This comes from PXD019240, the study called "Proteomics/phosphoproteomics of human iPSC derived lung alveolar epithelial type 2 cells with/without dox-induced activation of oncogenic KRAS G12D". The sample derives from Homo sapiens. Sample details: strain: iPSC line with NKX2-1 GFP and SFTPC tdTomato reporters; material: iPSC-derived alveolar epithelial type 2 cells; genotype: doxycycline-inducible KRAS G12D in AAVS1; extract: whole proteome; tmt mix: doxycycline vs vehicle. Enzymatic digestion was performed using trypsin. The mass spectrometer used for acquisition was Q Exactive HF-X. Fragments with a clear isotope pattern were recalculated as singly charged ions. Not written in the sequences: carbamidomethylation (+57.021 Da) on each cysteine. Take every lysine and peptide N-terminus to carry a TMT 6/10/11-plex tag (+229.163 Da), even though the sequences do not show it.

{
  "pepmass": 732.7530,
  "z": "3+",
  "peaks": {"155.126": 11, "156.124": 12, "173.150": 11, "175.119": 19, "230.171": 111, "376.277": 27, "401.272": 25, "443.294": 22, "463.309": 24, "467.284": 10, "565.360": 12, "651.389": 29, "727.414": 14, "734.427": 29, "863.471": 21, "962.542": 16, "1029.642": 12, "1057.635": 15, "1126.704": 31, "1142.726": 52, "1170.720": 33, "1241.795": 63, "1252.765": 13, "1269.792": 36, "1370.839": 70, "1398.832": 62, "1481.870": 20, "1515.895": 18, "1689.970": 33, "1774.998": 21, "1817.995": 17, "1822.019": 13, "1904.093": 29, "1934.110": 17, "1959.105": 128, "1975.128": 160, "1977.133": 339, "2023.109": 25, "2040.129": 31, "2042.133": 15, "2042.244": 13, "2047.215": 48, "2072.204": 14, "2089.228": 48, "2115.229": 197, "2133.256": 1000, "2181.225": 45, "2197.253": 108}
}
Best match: GRPCKIVEM(ox)STSK
Conf.: 0.90
Chemical formula: C85[13C]12H169N22[15N]3O27S2
Precursor error: -0.1 ppm
Neutral mass: 2195.237 Da
Annotated peaks: {"y1": 376.277, "y2": 463.309, "y4": 651.389, "b2": 443.294, "b5": 1057.635, "b6": 1170.720, "b7": 1269.792, "b8": 1398.832, "y5-CH4SO": 734.427, "y6-CH4SO": 863.471, "y7-CH4SO": 962.542, "y11-CH4SO": 1689.970, "b7-NH3": 1252.765, "b9-CH4SO": 1481.870, "a5": 1029.642, "a6": 1142.726, "a7": 1241.795, "a8": 1370.839, "tag ion": 230.171}